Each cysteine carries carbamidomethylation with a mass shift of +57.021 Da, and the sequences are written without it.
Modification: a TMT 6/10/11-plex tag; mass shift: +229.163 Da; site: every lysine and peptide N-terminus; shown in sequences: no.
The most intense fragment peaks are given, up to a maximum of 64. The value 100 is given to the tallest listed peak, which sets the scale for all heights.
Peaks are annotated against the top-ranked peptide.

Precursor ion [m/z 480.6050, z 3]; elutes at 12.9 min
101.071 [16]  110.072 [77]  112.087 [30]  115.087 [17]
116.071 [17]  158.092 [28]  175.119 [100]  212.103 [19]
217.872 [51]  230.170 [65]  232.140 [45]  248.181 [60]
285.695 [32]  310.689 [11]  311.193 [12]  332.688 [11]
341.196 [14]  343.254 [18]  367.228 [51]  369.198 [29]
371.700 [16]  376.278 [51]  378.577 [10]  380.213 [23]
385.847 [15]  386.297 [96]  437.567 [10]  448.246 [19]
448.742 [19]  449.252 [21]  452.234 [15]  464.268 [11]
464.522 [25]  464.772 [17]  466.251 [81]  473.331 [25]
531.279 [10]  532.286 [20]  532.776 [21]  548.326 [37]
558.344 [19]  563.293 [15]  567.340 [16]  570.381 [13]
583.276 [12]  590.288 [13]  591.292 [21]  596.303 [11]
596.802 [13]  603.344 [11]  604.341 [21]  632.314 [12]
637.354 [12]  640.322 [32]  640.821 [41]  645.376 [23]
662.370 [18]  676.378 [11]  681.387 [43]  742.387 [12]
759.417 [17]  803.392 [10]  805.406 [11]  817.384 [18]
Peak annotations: 110.072 immonium H, 230.170 whole tag, 332.688 b4-NH3++, 341.196 b4++, 367.228 b1+, 371.700 y5-NH3++, 376.278 y1+, 380.213 y5++, 466.251 b7-H2O++, 532.776 b8++, 548.326 y3+, 567.340 b3+, 662.370 y4+, 681.387 b4+, 742.387 y5-NH3+, 759.417 y5+
Candidate: HISNPNGDK, 0.98
Modifications: only the fixed ones; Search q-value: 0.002; Neutral mass: 1438.793 Da; Termini: one end was not made by the enzyme; Order not shown by the fragments: I2-S3, G7-D8

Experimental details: Material from Rattus norvegicus was analysed. Recorded for this sample: material: adenohypophysis; multiplexed conditions: negative control and GnRH (gonadorelin) treated. Enzymatic digestion was performed using trypsin. Data were collected with HCD fragmentation on Q Exactive HF.